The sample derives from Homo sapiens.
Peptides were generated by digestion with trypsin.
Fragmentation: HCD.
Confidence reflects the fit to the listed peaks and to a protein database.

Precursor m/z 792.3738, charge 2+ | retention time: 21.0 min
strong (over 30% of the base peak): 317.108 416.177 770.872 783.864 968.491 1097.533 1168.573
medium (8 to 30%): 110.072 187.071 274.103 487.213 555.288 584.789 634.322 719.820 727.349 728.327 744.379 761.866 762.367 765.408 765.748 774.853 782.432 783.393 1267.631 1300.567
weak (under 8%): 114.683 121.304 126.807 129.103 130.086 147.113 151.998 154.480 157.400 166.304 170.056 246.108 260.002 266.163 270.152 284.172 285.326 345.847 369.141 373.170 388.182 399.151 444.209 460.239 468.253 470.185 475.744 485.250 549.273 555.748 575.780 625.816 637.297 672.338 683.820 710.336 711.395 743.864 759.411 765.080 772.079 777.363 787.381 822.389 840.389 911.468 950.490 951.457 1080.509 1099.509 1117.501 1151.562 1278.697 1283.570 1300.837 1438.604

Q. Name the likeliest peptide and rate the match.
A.
* [Carbamyl]-SGEVAEGEARSPSHK - 99%

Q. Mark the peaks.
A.
147.11 → y1
284.17 → y2
468.25 → y4
555.29 → y5
711.40 → y6
782.43 → y7
911.47 → y8
968.49 → y9
1097.53 → y10
549.27 → y10^2
1168.57 → y11
584.79 → y11^2
1267.63 → y12
634.32 → y12^2
727.35 → y14^2
317.11 → b3
416.18 → b4
487.21 → b5
1300.57 → b13
129.10 → y1-H2O
130.09 → y1-NH3
266.16 → y2-H2O
765.41 → y7-NH3
950.49 → y9-H2O
951.46 → y9-NH3
475.74 → y9-H2O^2
1080.51 → y10-NH3
575.78 → y11-H2O^2
625.82 → y12-NH3^2
170.06 → b2-H2O
388.18 → a4
783.86 → precursor-NH3^2
187.07 → internal GE
110.07 → imm(H)

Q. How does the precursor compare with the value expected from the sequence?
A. The error is -0.3 ppm relative to the theoretical m/z of 792.3741.